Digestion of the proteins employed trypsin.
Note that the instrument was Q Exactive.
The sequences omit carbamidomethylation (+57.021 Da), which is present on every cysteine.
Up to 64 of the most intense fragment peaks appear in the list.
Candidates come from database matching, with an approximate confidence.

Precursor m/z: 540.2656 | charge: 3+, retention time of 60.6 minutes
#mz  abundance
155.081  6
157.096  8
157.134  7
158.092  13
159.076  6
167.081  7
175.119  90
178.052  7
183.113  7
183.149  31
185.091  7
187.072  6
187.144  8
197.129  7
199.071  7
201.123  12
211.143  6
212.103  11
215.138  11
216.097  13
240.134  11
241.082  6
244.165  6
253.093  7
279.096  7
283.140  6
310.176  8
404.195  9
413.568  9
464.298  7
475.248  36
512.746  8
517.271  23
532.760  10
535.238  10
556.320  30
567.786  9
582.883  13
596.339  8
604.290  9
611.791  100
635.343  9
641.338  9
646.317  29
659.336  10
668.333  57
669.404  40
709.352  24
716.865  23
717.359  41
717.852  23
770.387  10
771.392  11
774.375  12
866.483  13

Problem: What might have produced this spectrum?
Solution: ADPLSADYQPETRR
Match confidence: 99%

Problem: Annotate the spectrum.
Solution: 158.092 (y1-NH3); 159.076 (a2); 175.119 (y1); 183.113 (LS-H2O internal); 183.149 (PL-CO internal); 187.072 (b2); 201.123 (LS internal); 211.143 (PL internal); 279.096 (DY internal); 475.248 (y7++); 532.760 (y8++); 611.791 (y10++); 641.338 (y5-NH3); 659.336 (y11-H2O++); 668.333 (y11++); 716.865 (y12++); 774.375 (y13++)

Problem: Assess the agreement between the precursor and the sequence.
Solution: Since the calculated m/z is 540.2655, the error works out to +0.2 ppm.